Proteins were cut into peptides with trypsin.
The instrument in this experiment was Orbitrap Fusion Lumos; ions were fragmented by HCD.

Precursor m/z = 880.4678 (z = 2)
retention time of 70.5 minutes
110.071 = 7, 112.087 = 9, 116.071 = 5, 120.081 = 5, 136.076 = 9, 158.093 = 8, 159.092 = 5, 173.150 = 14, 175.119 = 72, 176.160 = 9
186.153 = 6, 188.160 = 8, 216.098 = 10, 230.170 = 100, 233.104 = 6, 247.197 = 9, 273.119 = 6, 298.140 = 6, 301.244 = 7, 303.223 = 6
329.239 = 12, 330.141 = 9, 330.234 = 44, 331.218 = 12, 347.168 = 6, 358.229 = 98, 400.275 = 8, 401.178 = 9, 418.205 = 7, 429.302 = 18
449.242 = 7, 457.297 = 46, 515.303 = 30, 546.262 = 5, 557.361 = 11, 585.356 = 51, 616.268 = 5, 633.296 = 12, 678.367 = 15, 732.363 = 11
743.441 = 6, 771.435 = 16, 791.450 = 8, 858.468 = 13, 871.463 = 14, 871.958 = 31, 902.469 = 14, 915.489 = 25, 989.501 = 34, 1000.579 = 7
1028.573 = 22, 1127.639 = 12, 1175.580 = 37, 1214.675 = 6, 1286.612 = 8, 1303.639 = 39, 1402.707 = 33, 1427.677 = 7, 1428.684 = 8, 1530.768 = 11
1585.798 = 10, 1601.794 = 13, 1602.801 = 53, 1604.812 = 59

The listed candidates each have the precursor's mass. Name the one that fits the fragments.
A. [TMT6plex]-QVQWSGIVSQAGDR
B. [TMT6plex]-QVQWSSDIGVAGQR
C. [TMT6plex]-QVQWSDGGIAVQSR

[TMT6plex]-QVQWSGIVSQAGDR, choice A.

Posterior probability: 99%
Peak annotations: immonium R-NH3 (112.087); y1-NH3 (158.093); immonium W (159.092); y1 (175.119); internal-SQ (216.098); cleaved tag (230.170); y2-NH3 (273.119); y3-NH3 (330.141); a1 (330.234); y3 (347.168); b1 (358.229); y4-NH3 (401.178); y4 (418.205); a2 (429.302); b2 (457.297); y5 (546.262); a3 (557.361); b3 (585.356); y6-NH3 (616.268); y6 (633.296); y7 (732.363); a4 (743.441); b4 (771.435); b5 (858.468); p-H2O^2 (871.463); p-NH3^2 (871.958); y9 (902.469); b6 (915.489); y10 (989.501); a7 (1000.579); b7 (1028.573); b8 (1127.639); y11 (1175.580); b9 (1214.675); y12-NH3 (1286.612); y12 (1303.639); y13 (1402.707)